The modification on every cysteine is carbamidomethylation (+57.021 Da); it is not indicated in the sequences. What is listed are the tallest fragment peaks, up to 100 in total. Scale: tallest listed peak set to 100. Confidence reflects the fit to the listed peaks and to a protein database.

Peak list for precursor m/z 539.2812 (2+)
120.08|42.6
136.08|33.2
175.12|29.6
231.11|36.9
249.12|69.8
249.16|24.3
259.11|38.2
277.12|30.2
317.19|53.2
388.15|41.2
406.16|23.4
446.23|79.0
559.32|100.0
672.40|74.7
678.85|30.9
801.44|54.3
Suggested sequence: EFELIEAAR
Match confidence: high
PTMs: none | Formula: C48H76N12O16 | Monoisotopic mass: 1076.5502 Da | Precursor error: -2.2 ppm | Explained intensity: 84% | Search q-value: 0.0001 | Source protein: Apical junction molecule ajm-1 (ajm-1, A0A1C3NSL9) | Protein positions: 735-743 | Organism: Caenorhabditis elegans | Neutral mass: 1076.548 Da | Stretches of unproven order: E1-F2
Interpreted peaks: y5 (559.32); y4 (446.23); y6 (672.40); a2 (249.12); y7 (801.44); y3 (317.19); Imm-F (120.08); b3-H2O (388.15); b2-H2O (259.11); b2 (277.12); y1 (175.12); b3 (406.16)

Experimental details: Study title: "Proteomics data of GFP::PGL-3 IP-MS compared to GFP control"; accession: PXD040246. Source species: Caenorhabditis elegans. Sample details: material: embryos; treatment: heat stress (26 °C); extract: GFP-Trap immunoprecipitation. Protease: trypsin. The measurements used Orbitrap Exploris 480 as the mass spectrometer and HCD for fragmentation.